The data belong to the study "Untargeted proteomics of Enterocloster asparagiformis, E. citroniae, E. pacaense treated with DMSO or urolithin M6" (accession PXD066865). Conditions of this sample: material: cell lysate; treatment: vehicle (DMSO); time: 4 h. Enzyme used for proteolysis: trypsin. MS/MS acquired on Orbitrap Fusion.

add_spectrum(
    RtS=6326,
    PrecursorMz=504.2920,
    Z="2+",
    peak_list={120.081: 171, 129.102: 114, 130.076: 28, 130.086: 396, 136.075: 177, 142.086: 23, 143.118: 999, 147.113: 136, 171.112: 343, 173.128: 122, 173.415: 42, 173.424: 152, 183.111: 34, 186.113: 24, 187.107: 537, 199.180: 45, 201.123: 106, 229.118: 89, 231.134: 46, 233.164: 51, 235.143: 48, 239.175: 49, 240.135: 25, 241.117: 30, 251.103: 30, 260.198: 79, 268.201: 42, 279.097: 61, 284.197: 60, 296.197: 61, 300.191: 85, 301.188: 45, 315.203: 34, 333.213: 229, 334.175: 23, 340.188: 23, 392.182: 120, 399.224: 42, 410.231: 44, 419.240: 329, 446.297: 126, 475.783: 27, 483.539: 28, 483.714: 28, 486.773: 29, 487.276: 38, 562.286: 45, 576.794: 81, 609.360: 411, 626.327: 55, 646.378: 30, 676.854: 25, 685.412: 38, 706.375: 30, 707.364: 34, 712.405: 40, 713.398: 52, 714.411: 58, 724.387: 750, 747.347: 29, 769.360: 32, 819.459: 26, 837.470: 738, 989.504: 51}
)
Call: GLLDYLK[+58.0055]K (prob. 75%)
Assignments: y1-H2O 129.102 | y1-NH3 130.086 | imm Y 136.075 | a2 143.118 | y1 147.113 | b2 171.112 | internal LD-CO 201.123 | internal LD 229.118 | internal DY-CO 251.103 | internal DY 279.097 | b3 284.197 | internal LK[+58.0055] 300.191 | y2-H2O 315.203 | y2 333.213 | internal LDY 392.182 | b4 399.224 | y6-H2O++ 410.231 | y6++ 419.240 | y3 446.297 | y7++ 475.783 | b5 562.286 | y4 609.360 | y5-H2O 706.375 | y5-NH3 707.364 | y5 724.387 | y6-H2O 819.459 | y6 837.470